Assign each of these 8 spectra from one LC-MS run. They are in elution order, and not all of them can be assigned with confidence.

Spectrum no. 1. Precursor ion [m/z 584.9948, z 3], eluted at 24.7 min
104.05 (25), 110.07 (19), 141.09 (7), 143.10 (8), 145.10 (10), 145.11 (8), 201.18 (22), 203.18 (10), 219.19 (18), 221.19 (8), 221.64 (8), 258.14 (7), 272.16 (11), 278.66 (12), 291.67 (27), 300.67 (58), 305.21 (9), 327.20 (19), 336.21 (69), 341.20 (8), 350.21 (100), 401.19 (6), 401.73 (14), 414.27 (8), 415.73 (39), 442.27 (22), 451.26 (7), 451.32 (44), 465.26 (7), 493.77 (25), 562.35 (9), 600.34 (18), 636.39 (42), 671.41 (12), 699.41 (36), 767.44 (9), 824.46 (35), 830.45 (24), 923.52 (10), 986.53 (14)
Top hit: (+304.21)-HTGVMVGMGQK(+304.21) - 99%
Precursor error: -0.6 ppm
Annotated peaks:
m/z 104.05: imm. M
m/z 110.07: imm. H
m/z 221.64: b1++
m/z 258.14: TGV internal
m/z 272.16: b2++
m/z 291.67: b3-H2O++
m/z 300.67: b3++
m/z 305.21: cleaved tag
m/z 341.20: b4-H2O++
m/z 350.21: b4++
m/z 414.27: a1
m/z 415.73: b5++
m/z 442.27: b1
m/z 451.32: y1
m/z 465.26: b6++
m/z 493.77: b7++
m/z 562.35: y2-NH3
m/z 600.34: b3
m/z 636.39: y3
m/z 671.41: a4
m/z 699.41: b4
m/z 767.44: y4
m/z 824.46: y5
m/z 830.45: b5
m/z 923.52: y6
m/z 986.53: b7

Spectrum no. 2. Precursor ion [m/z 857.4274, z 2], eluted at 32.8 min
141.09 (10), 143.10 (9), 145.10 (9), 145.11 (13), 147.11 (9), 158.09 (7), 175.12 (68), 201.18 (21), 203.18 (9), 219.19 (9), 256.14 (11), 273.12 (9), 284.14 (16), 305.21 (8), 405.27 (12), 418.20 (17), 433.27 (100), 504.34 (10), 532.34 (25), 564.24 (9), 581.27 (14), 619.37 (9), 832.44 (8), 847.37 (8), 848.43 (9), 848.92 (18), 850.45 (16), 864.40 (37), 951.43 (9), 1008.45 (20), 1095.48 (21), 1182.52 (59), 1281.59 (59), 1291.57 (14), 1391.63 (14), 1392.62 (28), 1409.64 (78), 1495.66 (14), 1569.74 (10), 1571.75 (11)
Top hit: (+304.21)-QVSSGSPWYGADR - 99%
Precursor error: -1.3 ppm
Annotated peaks:
m/z 158.09: y1-NH3
m/z 175.12: y1
m/z 256.14: PW-CO internal
m/z 273.12: y2-NH3
m/z 284.14: PW internal
m/z 405.27: a1
m/z 418.20: y4
m/z 433.27: b1
m/z 504.34: a2
m/z 532.34: b2
m/z 564.24: y5-NH3
m/z 581.27: y5
m/z 619.37: b3
m/z 832.44: b6-H2O
m/z 847.37: y7-NH3
m/z 848.92: parent-NH3++
m/z 850.45: b6
m/z 864.40: y7
m/z 951.43: y8
m/z 1008.45: y9
m/z 1095.48: y10
m/z 1182.52: y11
m/z 1281.59: y12

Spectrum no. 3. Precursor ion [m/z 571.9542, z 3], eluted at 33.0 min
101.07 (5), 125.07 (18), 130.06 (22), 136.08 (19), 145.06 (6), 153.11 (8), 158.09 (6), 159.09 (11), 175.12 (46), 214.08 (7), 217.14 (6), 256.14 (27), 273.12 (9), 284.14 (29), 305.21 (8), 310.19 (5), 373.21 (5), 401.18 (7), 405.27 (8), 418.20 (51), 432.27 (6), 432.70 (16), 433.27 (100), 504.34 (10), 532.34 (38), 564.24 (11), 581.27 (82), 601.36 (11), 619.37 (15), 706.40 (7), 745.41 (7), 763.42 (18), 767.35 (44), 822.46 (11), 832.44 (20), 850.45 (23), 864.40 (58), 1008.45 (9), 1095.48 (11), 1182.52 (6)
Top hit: (+304.21)-QVSSGSPWYGADR - 99%
Precursor error: -1.0 ppm
Annotated peaks:
m/z 101.07: imm. Q
m/z 136.08: imm. Y
m/z 145.06: SG internal
m/z 158.09: y1-NH3
m/z 159.09: imm. W
m/z 175.12: y1
m/z 256.14: PW-CO internal
m/z 273.12: y2-NH3
m/z 284.14: PW internal
m/z 305.21: cleaved tag
m/z 401.18: y4-NH3
m/z 405.27: a1
m/z 418.20: y4
m/z 432.70: y7++
m/z 433.27: b1
m/z 504.34: a2
m/z 532.34: b2
m/z 564.24: y5-NH3
m/z 581.27: y5
m/z 601.36: b3-H2O
m/z 619.37: b3
m/z 706.40: b4
m/z 745.41: b5-H2O
m/z 763.42: b5
m/z 767.35: y6
m/z 822.46: a6
m/z 832.44: b6-H2O
m/z 850.45: b6
m/z 864.40: y7
m/z 1008.45: y9
m/z 1095.48: y10
m/z 1182.52: y11

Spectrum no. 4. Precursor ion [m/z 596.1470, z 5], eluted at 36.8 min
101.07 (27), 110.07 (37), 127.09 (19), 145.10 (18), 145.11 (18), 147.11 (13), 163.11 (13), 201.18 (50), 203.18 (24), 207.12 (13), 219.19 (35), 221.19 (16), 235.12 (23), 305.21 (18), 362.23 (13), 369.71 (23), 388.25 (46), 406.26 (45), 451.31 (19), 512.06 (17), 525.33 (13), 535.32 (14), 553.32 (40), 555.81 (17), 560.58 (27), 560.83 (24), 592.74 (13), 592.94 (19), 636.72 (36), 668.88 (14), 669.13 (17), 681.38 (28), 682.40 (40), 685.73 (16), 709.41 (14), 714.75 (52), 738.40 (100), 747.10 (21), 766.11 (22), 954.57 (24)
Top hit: (+304.21)-TFQGPPHGIQVERDK(+304.21)LNK(+304.21) - 90%
Precursor error: -2.9 ppm
Annotated peaks:
m/z 101.07: imm. Q
m/z 110.07: imm. H
m/z 207.12: PH-CO internal
m/z 235.12: PH internal
m/z 305.21: cleaved tag
m/z 406.26: b1
m/z 451.31: y1
m/z 525.33: a2
m/z 535.32: b2-H2O
m/z 553.32: b2
m/z 592.74: parent-NH3^5
m/z 592.94: parent-NH3^5 13C
m/z 636.72: y11+++
m/z 681.38: b3
m/z 682.40: y12+++
m/z 714.75: y13+++
m/z 738.40: b4
m/z 747.10: y14+++
m/z 766.11: y15+++
m/z 954.57: y11++

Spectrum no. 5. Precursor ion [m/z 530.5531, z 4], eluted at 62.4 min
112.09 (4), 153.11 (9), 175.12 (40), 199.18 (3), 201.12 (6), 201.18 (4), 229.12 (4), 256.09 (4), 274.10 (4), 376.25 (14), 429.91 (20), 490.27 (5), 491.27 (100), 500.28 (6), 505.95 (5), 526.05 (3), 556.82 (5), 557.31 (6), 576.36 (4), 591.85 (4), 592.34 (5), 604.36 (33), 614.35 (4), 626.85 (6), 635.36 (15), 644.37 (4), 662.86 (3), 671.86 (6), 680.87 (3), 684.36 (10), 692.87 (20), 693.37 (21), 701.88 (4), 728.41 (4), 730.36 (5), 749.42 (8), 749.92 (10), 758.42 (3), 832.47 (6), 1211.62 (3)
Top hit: (+304.21)-ADILDSALLRPGRFDR - 90%
Precursor error: -0.9 ppm
Annotated peaks:
m/z 112.09: imm. R-NH3
m/z 175.12: y1
m/z 201.12: DI-CO internal
m/z 229.12: DI internal
m/z 256.09: DSA-H2O internal
m/z 274.10: DSA internal
m/z 376.25: b1
m/z 429.91: y11+++
m/z 491.27: b2
m/z 500.28: y8-NH3++
m/z 505.95: y13+++
m/z 526.05: parent-H2O++++
m/z 556.82: y9-NH3++
m/z 576.36: a3
m/z 591.85: y10-H2O++
m/z 592.34: y10-NH3++
m/z 604.36: b3
m/z 635.36: y11-H2O++
m/z 644.37: y11++
m/z 692.87: y12-H2O++
m/z 693.37: y12-NH3++
m/z 701.88: y12++
m/z 730.36: y6-NH3
m/z 749.42: y13-H2O++
m/z 749.92: y13-NH3++
m/z 758.42: y13++
m/z 832.47: b5

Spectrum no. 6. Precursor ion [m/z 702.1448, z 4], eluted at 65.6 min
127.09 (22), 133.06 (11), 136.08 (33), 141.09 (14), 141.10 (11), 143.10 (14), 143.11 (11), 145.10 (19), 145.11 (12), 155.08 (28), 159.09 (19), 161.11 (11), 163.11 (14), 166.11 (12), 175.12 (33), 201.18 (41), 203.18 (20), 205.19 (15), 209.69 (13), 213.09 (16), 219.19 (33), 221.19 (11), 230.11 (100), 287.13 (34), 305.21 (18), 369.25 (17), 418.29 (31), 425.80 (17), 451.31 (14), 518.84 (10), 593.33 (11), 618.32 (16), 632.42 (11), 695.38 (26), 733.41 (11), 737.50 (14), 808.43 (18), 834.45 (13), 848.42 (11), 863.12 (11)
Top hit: (+304.21)-ITLYLK(+304.21)DDQLEYLEERR - 80%; or other - 20%
Annotated peaks:
m/z 136.08: imm. Y
m/z 166.11: y2++
m/z 175.12: y1
m/z 305.21: cleaved tag
m/z 418.29: b1
m/z 618.32: y9++
m/z 632.42: b3
m/z 848.42: y6-NH3

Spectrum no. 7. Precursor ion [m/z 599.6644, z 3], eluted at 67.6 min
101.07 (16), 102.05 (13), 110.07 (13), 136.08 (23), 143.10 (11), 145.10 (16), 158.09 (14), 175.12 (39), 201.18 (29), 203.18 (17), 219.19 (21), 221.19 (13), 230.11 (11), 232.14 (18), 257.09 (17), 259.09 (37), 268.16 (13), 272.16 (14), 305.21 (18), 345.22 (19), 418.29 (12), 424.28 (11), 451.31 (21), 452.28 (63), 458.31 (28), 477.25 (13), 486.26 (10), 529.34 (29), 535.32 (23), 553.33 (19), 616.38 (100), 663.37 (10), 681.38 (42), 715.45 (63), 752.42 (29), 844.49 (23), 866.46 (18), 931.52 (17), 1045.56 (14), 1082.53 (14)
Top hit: (+304.21)-FTQANSEVSALLGR - 99%
Precursor error: -1.2 ppm
Annotated peaks:
m/z 101.07: imm. Q
m/z 102.05: imm. E
m/z 158.09: y1-NH3
m/z 175.12: y1
m/z 230.11: TQ internal
m/z 232.14: y2
m/z 272.16: SAL internal
m/z 305.21: cleaved tag
m/z 345.22: y3
m/z 424.28: a1
m/z 452.28: b1
m/z 458.31: y4
m/z 529.34: y5
m/z 535.32: b2-H2O
m/z 553.33: b2
m/z 616.38: y6
m/z 663.37: b3-H2O
m/z 681.38: b3
m/z 715.45: y7
m/z 752.42: b4
m/z 844.49: y8
m/z 866.46: b5
m/z 931.52: y9
m/z 1045.56: y10
m/z 1082.53: b7

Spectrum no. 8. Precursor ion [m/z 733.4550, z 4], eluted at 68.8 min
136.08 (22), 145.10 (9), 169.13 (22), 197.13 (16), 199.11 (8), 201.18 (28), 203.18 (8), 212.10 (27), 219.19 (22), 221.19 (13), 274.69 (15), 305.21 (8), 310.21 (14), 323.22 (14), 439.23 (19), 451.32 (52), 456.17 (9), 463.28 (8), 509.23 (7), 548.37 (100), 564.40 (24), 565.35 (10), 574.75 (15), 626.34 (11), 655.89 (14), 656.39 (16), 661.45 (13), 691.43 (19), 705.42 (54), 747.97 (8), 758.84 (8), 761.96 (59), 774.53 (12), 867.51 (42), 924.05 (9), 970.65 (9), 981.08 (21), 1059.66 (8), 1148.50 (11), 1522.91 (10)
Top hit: (+304.21)-LLSGVTIAHGGVIPNINPVLLPK(+304.21) - 99%
Precursor error: -1.1 ppm
Annotated peaks:
m/z 169.13: PV-CO internal
m/z 197.13: PV internal
m/z 212.10: PN internal
m/z 274.69: y2++
m/z 305.21: cleaved tag
m/z 310.21: VIP internal
m/z 439.23: PNIN internal
m/z 451.32: y1
m/z 548.37: y2
m/z 655.89: b11++
m/z 656.39: b11++ 13C
m/z 661.45: y3
m/z 705.42: b12++
m/z 761.96: b13++
m/z 774.53: y4
m/z 867.51: b15++
m/z 924.05: b16++
m/z 970.65: y6
m/z 981.08: b17++
m/z 1059.66: b8
m/z 1522.91: b13

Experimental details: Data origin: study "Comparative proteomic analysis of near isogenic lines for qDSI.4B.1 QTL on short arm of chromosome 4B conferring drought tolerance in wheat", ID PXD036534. organism=Triticum aestivum. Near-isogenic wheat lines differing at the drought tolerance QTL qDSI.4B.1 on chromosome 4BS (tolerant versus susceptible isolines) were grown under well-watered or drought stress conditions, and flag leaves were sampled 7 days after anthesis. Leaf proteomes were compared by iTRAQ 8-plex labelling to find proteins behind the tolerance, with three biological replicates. Sample conditions: strain: near-isogenic line pair qDSI.4B.1-8; material: flag leaf; time: 7 days after anthesis; fraction: 8. The peptides come from proteins digested with trypsin. Instrument: Q Exactive HF.